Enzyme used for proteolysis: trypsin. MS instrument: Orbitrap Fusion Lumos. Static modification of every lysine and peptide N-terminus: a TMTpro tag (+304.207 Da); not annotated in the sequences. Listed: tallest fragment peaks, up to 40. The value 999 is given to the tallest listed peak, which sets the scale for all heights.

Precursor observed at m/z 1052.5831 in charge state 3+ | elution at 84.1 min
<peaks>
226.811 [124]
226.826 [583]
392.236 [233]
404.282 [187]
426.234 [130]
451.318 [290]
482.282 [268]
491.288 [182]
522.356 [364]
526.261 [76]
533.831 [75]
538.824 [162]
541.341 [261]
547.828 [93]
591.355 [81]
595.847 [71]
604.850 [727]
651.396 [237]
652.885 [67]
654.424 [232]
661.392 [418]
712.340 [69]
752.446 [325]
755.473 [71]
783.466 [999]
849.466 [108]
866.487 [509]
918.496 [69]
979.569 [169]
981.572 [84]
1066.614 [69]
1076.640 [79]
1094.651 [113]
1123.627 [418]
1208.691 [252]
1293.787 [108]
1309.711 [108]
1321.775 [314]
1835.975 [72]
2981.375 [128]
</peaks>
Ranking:
  VHLEPTINLPLSNNWGSINTEAK | 99%
Elemental formula: C129[13C]14H229N33[15N]4O42; Mass error: +0.1 ppm; Matched intensity: 87%; Bonds covered: 17 of 22; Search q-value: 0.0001; Measured neutral mass: 3154.727 Da
Explained peaks: 451.318 [y1], 522.356 [y2], 651.396 [y3], 752.446 [y4], 866.487 [y5], 979.569 [y6], 1066.614 [y7], 1123.627 [y8], 1309.711 [y9], 404.282 [b1], 541.341 [b2], 654.424 [b3], 783.466 [b4], 392.236 [b4^2+], 981.572 [b6], 491.288 [b6^2+], 1094.651 [b7], 547.828 [b7^2+], 1208.691 [b8], 604.850 [b8^2+], 1321.775 [b9], 661.392 [b9^2+], 849.466 [y5-NH3], 482.282 [b6-H2O^2+], 1076.640 [b7-H2O], 538.824 [b7-H2O^2+], 595.847 [b8-H2O^2+], 652.885 [b9-NH3^2+], 755.473 [a4], 1293.787 [a9], 426.234 [internal-PTIN], 526.261 [internal-PLSNN], 712.340 [internal-PLSNNW]